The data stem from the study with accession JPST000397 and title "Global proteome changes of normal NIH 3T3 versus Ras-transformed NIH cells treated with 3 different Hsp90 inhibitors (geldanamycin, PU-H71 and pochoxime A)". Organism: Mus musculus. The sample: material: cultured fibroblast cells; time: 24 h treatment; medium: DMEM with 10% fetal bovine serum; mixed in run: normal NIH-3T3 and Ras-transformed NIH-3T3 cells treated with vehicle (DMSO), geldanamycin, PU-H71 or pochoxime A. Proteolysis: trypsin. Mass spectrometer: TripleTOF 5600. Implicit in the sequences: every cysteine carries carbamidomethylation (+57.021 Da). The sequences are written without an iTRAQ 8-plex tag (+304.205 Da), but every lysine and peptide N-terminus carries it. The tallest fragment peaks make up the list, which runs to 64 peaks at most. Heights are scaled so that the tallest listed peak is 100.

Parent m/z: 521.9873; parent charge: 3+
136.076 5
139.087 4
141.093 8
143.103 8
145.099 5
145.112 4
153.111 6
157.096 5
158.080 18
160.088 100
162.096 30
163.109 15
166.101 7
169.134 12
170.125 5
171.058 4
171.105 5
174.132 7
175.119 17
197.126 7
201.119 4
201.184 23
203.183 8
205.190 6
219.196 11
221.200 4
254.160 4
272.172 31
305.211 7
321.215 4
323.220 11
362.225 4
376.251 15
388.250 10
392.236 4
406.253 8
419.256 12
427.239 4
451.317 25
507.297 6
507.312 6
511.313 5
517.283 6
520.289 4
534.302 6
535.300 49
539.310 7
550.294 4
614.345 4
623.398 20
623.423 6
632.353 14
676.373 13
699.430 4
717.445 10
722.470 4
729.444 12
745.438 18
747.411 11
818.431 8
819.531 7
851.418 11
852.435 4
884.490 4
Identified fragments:
451.317	y1+ +K
623.398	y3+ +TA
722.470	y4+ +V
535.300	b2+ +TE
632.353	b3+ +P
745.438	b4+ +I
614.345	b3-H2O+
717.445	a4+
305.211	tag ion
First choice: TEPIPVTAK
Match probability: 99%
Calculated mass: 1562.9493 Da; Mass error: -5.9 ppm; Backbone bonds with an ion: 6 of 8; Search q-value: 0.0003; Source protein: Mitochondrial peptide methionine sulfoxide reductase (Msra, Q9D6Y7); Organism: Mus musculus